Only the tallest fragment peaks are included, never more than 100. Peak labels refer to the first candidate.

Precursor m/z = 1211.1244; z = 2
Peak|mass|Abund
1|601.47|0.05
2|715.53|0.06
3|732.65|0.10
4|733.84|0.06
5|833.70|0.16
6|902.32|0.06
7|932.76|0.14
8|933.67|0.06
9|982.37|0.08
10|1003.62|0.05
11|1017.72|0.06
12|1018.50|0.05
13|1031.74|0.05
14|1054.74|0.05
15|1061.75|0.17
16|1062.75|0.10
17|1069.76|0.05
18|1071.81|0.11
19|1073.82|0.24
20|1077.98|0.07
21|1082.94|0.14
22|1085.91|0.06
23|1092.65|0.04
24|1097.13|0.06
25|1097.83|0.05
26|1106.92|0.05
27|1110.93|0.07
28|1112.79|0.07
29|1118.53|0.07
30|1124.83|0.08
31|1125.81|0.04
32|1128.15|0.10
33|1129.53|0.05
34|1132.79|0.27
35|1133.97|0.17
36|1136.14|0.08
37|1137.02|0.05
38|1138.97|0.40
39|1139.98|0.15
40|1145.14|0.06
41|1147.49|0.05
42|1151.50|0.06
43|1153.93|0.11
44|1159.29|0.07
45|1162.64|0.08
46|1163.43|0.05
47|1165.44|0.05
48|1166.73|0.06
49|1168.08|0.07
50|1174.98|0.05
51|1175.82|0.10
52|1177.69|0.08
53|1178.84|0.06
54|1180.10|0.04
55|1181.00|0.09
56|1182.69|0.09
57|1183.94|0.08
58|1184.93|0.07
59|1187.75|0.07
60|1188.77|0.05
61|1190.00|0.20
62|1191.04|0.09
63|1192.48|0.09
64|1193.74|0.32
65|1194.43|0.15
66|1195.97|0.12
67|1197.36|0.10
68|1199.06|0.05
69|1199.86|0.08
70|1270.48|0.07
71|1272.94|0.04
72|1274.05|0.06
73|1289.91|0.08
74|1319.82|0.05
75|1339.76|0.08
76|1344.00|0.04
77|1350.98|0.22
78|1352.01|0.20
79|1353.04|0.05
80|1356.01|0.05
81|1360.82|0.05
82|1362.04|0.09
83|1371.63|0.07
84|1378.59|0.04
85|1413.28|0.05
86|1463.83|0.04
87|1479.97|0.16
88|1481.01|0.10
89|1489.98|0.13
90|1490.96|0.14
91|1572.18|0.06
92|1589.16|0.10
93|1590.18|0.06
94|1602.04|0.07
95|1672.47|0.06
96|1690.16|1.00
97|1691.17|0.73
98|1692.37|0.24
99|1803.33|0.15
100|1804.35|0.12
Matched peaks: 833.70 (y7); 932.76 (y8 +V); 1061.75 (y9 +E); 1132.79 (y10 +A); 1350.98 (y12 +FA); 1479.97 (y13 +E); 1690.16 (y15 +PL); 1803.33 (y16 +L); 902.32 (y16++); 732.65 (b6); 1071.81 (b9 +PLE); 1289.91 (b11 +FA); 1360.82 (b12 +A); 1489.98 (b13 +E); 1589.16 (b14 +V); 601.47 (b5-H2O); 715.53 (b6-NH3); 1054.74 (b9-NH3); 733.84 (b6 isotope); 933.67 (y8 isotope); 1062.75 (y9 isotope); 1133.97 (y10 isotope); 1352.01 (y12 isotope); 1481.01 (y13 isotope); 1490.96 (b13 isotope); 1590.18 (b14 isotope); 1691.17 (y15 isotope); 1804.35 (y16 isotope)
Proposed peptide: EVFNELPLEFAAEVNQLMSLK
Assignment confidence: highly likely, 90%
Molecular formula: C110H173N25O34S | Calculated monoisotopic mass: 2420.2297 Da | Explained intensity: 44% | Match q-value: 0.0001

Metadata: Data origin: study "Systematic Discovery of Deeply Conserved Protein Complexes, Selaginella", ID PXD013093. Taxonomy: Selaginella moellendorffii. Conditions of this sample: run type: fraction series; material: green tissue; extract: native protein extract, size exclusion chromatography; fraction: SEC fraction 20. Cleavage enzyme: trypsin. Data acquired on Orbitrap Fusion Lumos. Fragment m/z values are accurate only to about 0.5.